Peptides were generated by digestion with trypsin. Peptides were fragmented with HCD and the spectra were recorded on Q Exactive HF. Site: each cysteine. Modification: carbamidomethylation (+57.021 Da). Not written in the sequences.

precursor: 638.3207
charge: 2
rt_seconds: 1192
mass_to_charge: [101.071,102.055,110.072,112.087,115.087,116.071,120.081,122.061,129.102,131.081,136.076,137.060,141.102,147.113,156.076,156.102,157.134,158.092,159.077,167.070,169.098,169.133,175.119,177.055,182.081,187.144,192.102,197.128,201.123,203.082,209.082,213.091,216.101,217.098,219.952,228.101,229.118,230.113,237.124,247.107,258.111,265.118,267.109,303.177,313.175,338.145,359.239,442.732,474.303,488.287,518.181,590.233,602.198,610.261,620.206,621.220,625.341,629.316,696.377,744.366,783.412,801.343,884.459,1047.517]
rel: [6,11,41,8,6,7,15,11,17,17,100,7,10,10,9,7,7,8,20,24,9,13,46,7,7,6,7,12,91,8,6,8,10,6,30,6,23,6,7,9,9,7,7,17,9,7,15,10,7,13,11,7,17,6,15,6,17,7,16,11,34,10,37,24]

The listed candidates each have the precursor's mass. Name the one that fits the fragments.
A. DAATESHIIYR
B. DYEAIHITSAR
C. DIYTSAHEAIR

C

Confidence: near certain, 99%
Peak annotations:
175.119,y1 +R
359.239,y3 +AI
488.287,y4 +E
625.341,y5 +H
313.175,y5^2
696.377,y6 +A
783.412,y7 +S
884.459,y8 +T
442.732,y8^2
1047.517,y9 +Y
229.118,b2 +DI
158.092,y1-NH3
201.123,a2
629.316,precursor-H2O^2
131.081,int SA-CO
159.077,int SA
237.124,int YT-CO
247.107,int YT-H2O
265.118,int YT
267.109,int HE
338.145,int AHE
102.055,Imm-E
110.072,Imm-H
112.087,Imm-R-NH3
136.076,Imm-Y